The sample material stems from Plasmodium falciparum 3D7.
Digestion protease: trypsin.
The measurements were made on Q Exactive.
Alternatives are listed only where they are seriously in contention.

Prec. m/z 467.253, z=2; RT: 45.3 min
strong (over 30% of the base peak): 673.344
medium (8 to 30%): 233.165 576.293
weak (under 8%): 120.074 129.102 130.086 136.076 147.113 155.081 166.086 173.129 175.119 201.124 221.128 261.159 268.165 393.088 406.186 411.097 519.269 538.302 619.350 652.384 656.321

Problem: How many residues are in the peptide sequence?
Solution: The peptide is 8 residues long.

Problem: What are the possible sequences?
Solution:
1) IFPGLAC(cam)R (confidence 99%)

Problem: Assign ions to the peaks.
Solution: 155.081 is int(PG), 175.119 is y(1)+, 233.165 is a(2)+, 261.159 is b(2)+, 268.165 is int(PGL), 406.186 is y(3)+, 519.269 is y(4)+, 576.293 is y(5)+, 656.321 is y(6)-NH3+, 673.344 is y(6)+

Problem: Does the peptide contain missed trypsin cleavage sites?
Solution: Count: 0.

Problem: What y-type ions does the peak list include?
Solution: y1, y3, y4, y5 and y6.